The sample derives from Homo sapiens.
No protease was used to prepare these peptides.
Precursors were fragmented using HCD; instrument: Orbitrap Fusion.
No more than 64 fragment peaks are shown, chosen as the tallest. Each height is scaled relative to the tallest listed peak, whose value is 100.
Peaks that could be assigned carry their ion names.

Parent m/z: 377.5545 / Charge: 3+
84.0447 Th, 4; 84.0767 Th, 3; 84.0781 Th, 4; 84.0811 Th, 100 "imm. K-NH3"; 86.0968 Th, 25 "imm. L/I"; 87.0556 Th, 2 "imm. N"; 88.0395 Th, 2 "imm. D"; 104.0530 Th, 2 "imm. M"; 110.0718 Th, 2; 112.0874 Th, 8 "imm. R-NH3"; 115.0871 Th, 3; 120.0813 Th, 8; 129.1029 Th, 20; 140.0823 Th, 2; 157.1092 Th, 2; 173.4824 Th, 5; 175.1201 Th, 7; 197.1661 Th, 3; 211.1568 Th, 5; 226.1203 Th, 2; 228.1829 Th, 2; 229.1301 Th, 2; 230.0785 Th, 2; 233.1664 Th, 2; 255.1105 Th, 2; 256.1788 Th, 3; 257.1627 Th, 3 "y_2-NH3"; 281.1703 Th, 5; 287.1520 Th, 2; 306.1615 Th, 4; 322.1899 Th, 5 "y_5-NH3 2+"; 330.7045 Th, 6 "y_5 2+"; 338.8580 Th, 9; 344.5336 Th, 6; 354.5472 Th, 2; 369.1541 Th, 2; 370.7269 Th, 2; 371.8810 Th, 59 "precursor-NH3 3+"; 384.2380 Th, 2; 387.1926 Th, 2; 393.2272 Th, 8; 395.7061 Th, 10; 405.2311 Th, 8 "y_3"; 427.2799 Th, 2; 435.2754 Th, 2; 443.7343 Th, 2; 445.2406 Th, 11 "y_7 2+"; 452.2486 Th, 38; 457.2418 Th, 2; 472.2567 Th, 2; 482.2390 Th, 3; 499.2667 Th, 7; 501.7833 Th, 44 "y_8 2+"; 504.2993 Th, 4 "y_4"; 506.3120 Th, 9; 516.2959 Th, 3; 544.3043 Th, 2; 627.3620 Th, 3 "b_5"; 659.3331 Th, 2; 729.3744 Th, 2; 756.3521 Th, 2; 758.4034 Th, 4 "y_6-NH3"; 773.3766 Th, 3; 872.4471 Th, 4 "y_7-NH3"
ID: KLNDRVMRV, probability 99%
PTMs: none
Calculated mass: 1129.6390 Da
Intensity explained: 57%
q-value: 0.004
Residues the ladder does not order: N3-D4, M7-V9
Probable co-eluting peptide: RVQDKIFRA [z=3] - b_2 = 256.1788, b_3 = 384.2380, y_3 = 393.2272, b_4 = 499.2667, y_4 = 506.3120